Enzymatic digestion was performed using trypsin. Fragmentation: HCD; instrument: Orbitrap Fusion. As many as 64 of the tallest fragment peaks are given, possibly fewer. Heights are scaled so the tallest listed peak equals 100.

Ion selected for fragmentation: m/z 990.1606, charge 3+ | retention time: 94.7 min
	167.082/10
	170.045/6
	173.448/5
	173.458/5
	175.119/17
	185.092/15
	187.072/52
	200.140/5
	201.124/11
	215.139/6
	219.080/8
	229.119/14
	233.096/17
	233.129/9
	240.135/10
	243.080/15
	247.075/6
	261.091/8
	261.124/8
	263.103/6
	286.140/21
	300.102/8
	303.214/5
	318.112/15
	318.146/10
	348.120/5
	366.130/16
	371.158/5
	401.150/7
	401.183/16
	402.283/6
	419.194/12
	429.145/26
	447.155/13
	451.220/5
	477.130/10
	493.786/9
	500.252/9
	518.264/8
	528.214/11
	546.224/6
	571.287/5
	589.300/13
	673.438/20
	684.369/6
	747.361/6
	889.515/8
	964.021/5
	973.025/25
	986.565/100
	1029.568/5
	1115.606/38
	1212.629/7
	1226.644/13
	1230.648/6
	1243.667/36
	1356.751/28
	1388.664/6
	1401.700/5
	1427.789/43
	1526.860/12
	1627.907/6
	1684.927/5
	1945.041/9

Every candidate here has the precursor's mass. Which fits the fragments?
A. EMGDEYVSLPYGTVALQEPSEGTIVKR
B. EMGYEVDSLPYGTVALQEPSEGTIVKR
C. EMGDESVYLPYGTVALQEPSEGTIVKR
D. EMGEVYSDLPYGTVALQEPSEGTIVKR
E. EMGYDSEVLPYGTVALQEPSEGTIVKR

Pick D, EMGEVYSDLPYGTVALQEPSEGTIVKR. Ion types: b and y; matched: 19 for A, 19 for B, 19 for C, 21 for D and 19 for E.

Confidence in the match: very strong
Interpreted peaks: {"y1": 175.12, "y2": 303.21, "y3": 402.28, "y6": 673.44, "y8": 889.52, "y9": 986.57, "y9^2": 493.79, "y10": 1115.61, "y11": 1243.67, "y12": 1356.75, "y13": 1427.79, "y14": 1526.86, "y15": 1627.91, "y16": 1684.93, "y18": 1945.04, "y18^2": 973.03, "y19^2": 1029.57, "b2": 261.09, "b3": 318.11, "b4": 447.16, "b5": 546.22, "y11-NH3": 1226.64, "y18-H2O^2": 964.02, "b2-H2O": 243.08, "b3-H2O": 300.10, "b4-H2O": 429.15, "b5-H2O": 528.21, "b26-H2O^2": 1388.66, "a2": 233.10, "internal PS-H2O": 167.08, "internal PS": 185.09, "internal GE": 187.07, "internal TV": 201.12, "internal TI": 215.14, "internal EV": 229.12, "internal PY-CO": 233.13, "internal PY": 261.12, "internal GEV": 286.14, "internal PYG": 318.15, "internal YSD-H2O": 348.12, "internal YSD": 366.13, "internal PSEG": 371.16, "internal PYGT": 419.19, "internal PYGTV": 518.26, "internal PYGTVA": 589.30}